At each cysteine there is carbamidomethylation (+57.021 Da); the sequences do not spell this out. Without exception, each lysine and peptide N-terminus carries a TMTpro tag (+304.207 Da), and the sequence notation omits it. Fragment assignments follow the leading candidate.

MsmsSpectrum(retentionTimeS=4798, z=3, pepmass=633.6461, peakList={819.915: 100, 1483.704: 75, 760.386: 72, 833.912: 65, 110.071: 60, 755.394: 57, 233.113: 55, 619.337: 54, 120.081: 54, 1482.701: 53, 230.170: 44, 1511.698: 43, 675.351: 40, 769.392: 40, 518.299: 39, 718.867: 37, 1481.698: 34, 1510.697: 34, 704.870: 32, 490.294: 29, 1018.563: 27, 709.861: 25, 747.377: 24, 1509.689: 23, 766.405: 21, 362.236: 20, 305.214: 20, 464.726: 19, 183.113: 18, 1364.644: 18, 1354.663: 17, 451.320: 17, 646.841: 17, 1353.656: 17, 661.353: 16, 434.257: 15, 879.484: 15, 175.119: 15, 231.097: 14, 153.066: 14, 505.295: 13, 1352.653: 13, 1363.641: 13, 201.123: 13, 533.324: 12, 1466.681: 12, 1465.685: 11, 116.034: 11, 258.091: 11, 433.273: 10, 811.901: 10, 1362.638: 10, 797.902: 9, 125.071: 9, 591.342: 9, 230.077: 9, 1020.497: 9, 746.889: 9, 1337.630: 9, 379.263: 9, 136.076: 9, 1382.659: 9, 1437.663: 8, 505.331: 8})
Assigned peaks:
233.113  y2
362.236  b1
490.294  b2
619.337  b3
766.405  b4
879.484  b5
518.299  b6++
646.841  b8++
675.351  b9++
718.867  b10++
769.392  b11++
833.912  b12++
116.034  y1-H2O
1018.563  b6-NH3
709.861  b10-H2O++
760.386  b11-H2O++
591.342  a3
120.081  imm(F)
305.214  whole tag
Rank 1: GQEFLRPCGSTEVD
Conf.: 99%
PTMs: only the fixed ones | Calculated mass: 1897.9165 Da | Mass error: +0.0 ppm | Matched intensity: 40% | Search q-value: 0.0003 | Protein: Prolyl 4-hydroxylase subunit alpha-2 (P4HA2, O15460) | Location: 522-535 | Observed mass: 1897.916 Da

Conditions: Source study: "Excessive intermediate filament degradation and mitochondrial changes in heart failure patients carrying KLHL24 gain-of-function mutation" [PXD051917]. In terms of species, the sample is from Homo sapiens. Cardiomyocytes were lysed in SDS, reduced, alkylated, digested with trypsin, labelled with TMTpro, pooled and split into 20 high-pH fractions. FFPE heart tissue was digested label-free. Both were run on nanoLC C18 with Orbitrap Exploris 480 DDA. The digesting enzyme was trypsin. These are HCD spectra acquired on Orbitrap Exploris 480.